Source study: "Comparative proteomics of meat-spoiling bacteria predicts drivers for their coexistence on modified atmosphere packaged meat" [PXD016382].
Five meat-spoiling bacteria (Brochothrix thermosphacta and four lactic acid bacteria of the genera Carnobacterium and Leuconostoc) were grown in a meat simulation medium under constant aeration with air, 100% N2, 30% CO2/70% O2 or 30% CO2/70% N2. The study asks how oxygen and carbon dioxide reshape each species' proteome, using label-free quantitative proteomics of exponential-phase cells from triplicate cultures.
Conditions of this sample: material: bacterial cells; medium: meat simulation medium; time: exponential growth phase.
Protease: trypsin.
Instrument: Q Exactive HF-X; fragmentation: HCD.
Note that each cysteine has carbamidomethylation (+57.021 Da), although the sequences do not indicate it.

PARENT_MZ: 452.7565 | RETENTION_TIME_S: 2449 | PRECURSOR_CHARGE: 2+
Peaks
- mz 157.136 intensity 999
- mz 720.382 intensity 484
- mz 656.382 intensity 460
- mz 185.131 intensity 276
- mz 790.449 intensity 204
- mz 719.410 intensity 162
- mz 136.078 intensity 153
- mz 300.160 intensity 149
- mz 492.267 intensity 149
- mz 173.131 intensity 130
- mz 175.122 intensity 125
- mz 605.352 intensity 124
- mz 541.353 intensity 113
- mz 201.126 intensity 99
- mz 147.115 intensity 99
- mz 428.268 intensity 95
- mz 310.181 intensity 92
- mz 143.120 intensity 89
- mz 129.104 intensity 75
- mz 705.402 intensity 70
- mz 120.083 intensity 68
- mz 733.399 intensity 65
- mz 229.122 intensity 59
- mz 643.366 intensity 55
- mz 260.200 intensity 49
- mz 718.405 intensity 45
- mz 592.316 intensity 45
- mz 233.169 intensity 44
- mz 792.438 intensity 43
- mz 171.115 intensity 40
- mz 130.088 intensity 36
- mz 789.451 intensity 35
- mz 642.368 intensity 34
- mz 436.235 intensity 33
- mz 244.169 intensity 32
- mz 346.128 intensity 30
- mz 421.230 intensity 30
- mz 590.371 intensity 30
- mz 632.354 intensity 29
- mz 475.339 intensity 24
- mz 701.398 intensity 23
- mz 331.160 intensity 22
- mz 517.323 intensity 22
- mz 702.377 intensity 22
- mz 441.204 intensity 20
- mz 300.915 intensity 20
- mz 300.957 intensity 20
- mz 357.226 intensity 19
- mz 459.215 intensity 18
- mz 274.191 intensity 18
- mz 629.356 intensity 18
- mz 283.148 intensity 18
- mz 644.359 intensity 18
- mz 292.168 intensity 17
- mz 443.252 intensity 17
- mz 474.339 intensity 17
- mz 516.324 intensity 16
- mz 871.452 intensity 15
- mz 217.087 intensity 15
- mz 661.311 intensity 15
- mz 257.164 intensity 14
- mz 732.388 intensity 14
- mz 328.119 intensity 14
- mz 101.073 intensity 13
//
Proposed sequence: AIDLAM[+15.9949]VR
Certainty: confident, 99%
Other possibilities: nothing close
Modifications: oxidation on M6; Calculated mass: 903.4848 Da; Mass error: +15.1 ppm; Protein match: Uncharacterized protein (BTBSAS_110049, A0A1D2KJ00); Observed mass: 903.498 Da
Marked peaks: [(175.122, "y1"), (274.191, "y2"), (421.230, "y3"), (492.267, "y4"), (605.352, "y5"), (720.382, "y6"), (185.131, "b2"), (300.160, "b3"), (257.164, "y2-17"), (428.268, "y4-64"), (541.353, "y5-64"), (656.382, "y6-64"), (702.377, "y6-18"), (157.136, "a2"), (201.126, "int ID-28"), (229.122, "int ID")]